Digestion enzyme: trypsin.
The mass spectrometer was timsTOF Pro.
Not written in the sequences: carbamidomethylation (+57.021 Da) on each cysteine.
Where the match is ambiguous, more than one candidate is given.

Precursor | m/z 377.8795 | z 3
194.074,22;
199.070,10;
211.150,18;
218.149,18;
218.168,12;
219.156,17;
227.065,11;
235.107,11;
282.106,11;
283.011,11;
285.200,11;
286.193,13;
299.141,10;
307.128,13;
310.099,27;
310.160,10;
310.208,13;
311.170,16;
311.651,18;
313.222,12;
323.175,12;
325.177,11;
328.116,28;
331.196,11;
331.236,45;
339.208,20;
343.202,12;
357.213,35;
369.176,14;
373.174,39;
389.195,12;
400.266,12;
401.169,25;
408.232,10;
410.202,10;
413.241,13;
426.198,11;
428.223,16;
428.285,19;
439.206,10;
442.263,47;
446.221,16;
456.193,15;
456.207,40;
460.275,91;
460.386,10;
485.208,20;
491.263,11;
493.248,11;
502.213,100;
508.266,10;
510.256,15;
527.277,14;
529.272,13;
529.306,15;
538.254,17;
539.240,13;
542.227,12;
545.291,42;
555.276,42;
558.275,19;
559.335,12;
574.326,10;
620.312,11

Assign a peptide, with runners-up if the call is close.
VKEDTVEIAK
Confidence: almost certain
Not ruled out: none in contention

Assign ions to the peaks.
y2 218.15, y3-H2O 313.22, y3 331.24, b3-H2O 339.21, b3 357.21, internal-VEIA 413.24, y4-H2O 442.26, y4 460.28, y9-NH3++ 508.27, b5-H2O 555.28, y5 559.34

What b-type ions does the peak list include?
b3.

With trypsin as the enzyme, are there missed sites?
1 in total, after K2.

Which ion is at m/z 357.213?
The signal at m/z 357.213 corresponds to b3, namely the first 3 residues (VKE), charge 1+.